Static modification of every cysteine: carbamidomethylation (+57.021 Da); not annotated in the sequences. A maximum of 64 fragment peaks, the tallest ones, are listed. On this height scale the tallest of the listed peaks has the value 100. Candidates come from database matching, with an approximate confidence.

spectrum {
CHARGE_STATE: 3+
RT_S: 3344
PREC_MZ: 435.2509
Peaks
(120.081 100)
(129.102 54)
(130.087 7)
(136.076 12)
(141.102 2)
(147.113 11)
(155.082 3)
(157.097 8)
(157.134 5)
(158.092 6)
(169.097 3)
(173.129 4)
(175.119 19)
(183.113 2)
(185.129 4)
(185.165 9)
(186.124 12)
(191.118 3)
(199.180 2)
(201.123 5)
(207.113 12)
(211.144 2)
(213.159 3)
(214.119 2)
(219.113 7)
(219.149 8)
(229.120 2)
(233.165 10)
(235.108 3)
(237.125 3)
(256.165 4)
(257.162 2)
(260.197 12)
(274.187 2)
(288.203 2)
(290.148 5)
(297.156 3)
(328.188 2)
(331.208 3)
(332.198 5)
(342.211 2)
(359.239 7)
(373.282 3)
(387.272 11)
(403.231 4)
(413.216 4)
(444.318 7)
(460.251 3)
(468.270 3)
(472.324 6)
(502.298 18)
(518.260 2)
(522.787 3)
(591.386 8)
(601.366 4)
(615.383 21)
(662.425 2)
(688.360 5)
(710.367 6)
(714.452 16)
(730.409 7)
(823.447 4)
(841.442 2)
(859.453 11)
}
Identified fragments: 120.081 = F immonium, 129.102 = y1-H2O, 186.124 = b2, 260.197 = y2, 147.113 = y1, 591.386 = y5, 130.087 = y1-NH3, 444.318 = y4, 332.198 = int(FAI), 290.148 = int(AFA), 191.118 = b4-H2O++, 373.282 = y3, 169.097 = b2-NH3, 662.425 = y6, 342.211 = int(KNV)
Proposed sequence: GKNVNEAFAILK
Confidence: 0.99
Mods: none
Elemental formula: C59H98N16O17
Error: +1.0 ppm
Intensity explained: 45%

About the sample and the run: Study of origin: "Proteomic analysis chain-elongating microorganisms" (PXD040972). Conditions of this sample: organism: Clostridium kluyveri-dominated enrichment culture; material: cell pellet; medium: mineral medium. Digestion enzyme: trypsin. Instrument: Q Exactive, HCD.